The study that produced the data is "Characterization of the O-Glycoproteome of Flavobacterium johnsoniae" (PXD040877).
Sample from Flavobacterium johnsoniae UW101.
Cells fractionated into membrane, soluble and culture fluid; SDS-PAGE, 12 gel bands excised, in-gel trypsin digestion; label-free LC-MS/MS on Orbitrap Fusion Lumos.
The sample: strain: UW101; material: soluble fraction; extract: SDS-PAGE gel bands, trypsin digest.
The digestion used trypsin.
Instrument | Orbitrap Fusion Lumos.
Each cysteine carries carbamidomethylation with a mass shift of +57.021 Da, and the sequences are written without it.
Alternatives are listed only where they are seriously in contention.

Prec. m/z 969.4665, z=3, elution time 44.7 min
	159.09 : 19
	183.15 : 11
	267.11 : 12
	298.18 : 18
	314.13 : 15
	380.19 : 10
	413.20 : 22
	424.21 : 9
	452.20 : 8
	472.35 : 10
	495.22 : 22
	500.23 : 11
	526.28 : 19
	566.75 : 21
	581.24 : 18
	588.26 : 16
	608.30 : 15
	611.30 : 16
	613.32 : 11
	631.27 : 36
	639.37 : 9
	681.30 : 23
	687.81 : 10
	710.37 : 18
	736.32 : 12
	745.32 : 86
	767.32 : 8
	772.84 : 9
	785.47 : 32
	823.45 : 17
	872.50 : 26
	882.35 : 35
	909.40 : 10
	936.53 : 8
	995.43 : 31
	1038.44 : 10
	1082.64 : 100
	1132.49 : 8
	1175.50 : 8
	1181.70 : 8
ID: not identified